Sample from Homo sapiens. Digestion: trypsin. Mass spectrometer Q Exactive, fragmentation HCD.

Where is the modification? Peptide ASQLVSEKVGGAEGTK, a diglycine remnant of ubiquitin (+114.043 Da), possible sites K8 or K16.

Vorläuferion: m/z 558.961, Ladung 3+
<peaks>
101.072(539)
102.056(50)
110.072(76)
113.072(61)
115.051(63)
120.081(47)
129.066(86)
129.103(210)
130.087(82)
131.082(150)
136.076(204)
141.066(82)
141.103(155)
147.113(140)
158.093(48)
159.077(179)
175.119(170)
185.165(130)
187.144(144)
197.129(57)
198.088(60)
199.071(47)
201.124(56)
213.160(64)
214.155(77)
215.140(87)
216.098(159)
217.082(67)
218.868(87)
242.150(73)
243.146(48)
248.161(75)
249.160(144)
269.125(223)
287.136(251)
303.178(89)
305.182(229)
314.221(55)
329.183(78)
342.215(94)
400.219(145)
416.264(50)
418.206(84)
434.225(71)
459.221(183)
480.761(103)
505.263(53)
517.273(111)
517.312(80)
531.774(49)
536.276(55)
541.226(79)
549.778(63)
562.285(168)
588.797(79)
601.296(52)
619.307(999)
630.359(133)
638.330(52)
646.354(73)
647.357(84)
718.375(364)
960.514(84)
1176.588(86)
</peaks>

The ion evidence from y3 at 305.182, y6 at 562.285 and y8 at 718.375 matches a modified K8 and not a modification on K16. The modified residue is K8: ASQLVSEK(gg)VGGAEGTK.

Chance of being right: 0.99
Annotation: 147.113 is y1; 248.161 is y2; 305.182 is y3; 434.225 is y4; 505.263 is y5; 562.285 is y6; 619.307 is y7; 718.375 is y8; 960.514 is y9; 480.761 is y9^2+; 1176.588 is y11; 588.797 is y11^2+; 638.330 is y12^2+; 159.077 is b2; 287.136 is b3; 400.219 is b4; 129.103 is y1-H2O; 130.087 is y1-NH3; 601.296 is y7-H2O; 536.276 is y10-H2O^2+; 141.066 is b2-H2O; 269.125 is b3-H2O; 131.082 is a2; 115.051 is int. GG; 129.066 is int. GA; 185.165 is int. LV-CO; 198.088 is int. SQ-H2O; 199.071 is int. SE-H2O; 213.160 is int. LV; 214.155 is int. QL-CO; 216.098 is int. SQ; 217.082 is int. SE; 242.150 is int. QL; 314.221 is int. K(gg)V-CO; 329.183 is int. SQL; 342.215 is int. K(gg)V; 459.221 is int. SEK(gg); 101.072 is Imm-Q; 102.056 is Imm-E